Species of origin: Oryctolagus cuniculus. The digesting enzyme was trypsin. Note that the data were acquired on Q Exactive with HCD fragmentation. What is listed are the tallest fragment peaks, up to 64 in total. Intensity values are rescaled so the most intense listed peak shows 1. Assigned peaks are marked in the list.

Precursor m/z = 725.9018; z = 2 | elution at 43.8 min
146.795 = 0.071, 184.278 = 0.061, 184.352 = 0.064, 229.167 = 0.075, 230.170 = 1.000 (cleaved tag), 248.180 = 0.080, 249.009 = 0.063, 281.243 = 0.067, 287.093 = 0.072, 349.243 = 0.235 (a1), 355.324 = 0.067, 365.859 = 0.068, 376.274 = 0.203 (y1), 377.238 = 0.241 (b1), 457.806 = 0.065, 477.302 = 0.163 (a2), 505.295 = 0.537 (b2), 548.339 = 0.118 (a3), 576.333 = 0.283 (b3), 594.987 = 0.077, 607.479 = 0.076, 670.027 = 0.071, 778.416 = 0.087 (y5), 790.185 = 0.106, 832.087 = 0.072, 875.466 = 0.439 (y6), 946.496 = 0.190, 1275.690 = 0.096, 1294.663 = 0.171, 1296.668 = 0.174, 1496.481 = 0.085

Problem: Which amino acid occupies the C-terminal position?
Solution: The residue is lysine (K).

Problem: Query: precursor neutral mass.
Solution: Take the m/z, subtract 1.00728, multiply what remains by 2, and you get 1449.789 Da.

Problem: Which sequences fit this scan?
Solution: [TMT6plex]-FQAPSGEEK[TMT6plex]
Confidence: 99%

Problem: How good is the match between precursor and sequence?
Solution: Calculated m/z: 725.9007; error: +1.5 ppm.

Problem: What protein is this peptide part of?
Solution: Pleckstrin homology domain containing O2 (PLEKHO2, G1TF20), residues 99 to 107.

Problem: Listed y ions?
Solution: y1, y5 and y6.

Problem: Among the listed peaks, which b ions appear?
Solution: b1, b2 and b3.